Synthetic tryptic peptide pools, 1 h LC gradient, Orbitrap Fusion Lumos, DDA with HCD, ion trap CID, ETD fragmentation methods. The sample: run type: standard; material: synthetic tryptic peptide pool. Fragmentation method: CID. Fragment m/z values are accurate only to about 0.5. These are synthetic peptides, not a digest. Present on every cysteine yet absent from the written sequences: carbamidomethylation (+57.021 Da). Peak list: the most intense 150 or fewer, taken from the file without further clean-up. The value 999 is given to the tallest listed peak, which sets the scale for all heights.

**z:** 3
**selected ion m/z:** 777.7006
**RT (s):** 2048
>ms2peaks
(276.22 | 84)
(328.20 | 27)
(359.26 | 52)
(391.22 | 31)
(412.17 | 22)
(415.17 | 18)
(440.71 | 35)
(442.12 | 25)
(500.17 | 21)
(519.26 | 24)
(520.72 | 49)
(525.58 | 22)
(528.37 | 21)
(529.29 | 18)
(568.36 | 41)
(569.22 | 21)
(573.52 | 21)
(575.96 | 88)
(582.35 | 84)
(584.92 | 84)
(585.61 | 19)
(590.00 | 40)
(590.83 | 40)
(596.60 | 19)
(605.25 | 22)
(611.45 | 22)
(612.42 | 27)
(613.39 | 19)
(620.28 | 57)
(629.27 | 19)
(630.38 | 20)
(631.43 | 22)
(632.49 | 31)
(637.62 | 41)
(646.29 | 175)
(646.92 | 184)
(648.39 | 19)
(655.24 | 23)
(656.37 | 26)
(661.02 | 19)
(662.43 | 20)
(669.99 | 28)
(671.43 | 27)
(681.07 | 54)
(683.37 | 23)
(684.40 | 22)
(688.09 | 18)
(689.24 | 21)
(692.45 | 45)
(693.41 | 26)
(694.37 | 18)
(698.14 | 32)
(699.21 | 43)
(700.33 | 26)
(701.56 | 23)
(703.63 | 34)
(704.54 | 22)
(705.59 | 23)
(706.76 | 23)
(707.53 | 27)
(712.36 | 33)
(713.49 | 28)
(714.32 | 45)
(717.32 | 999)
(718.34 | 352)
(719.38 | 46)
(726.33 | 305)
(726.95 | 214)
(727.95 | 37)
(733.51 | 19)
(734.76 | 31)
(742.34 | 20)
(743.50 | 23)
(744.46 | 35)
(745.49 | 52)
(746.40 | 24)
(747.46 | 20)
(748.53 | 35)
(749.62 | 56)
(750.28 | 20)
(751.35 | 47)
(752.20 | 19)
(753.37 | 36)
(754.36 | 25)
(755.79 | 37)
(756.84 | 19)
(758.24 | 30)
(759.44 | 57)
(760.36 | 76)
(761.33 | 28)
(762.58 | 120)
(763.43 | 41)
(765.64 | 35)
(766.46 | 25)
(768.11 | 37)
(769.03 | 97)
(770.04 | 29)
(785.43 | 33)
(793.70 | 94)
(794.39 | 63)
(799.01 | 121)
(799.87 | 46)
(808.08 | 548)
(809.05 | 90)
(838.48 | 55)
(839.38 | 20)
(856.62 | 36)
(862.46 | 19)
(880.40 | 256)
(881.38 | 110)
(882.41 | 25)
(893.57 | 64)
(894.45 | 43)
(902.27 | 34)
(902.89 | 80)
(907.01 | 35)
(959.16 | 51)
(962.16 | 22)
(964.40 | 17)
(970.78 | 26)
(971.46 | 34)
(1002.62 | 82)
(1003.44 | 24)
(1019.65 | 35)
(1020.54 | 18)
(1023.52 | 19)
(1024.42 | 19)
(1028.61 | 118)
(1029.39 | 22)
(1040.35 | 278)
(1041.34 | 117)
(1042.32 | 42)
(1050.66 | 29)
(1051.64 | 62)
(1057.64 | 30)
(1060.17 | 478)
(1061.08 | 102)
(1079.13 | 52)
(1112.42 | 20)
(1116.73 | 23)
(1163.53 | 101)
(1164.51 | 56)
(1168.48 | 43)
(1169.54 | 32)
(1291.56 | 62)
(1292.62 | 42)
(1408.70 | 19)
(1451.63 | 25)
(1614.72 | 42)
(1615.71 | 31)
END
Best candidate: VLDSLQHSPWQCYPTQDTR, 99%
Molecular formula: C101H151N29O33S
Monoisotopic mass: 2330.0750 Da
Precursor error: +2.1 ppm
Explained intensity: 52%
Bond coverage: 12 of 18
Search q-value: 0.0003
Measured neutral mass: 2330.080 Da
Stretches of unproven order: V1-L2, H7-W10, C12-Y13, T18-R19
Ion assignments:
* 276.22 = y2
* 391.22 = y3
* 519.26 = y4
* 620.28 = y5
* 717.32 = y6
* 1040.35 = y8
* 1168.48 = y9
* 584.92 = y9 2+
* 838.48 = y13 2+
* 1002.62 = y16 2+
* 1060.17 = y17 2+
* 328.20 = b3
* 415.17 = b4
* 528.37 = b5
* 656.37 = b6
* 1163.53 = b10
* 582.35 = b10 2+
* 1291.56 = b11
* 646.29 = b11 2+
* 1614.72 = b13
* 808.08 = b13 2+
* 1028.61 = b17 2+
* 575.96 = y9-H2O 2+
* 799.01 = b13-H2O 2+
* 726.33 = y11 2+ or b12 2+
* 880.40 = y7 or b8
* 718.34 = y6 iso1
* 1041.34 = y8 iso1
* 1164.51 = b10 iso1
* 1169.54 = y9 iso1
* 1292.62 = b11 iso1
* 1615.71 = b13 iso1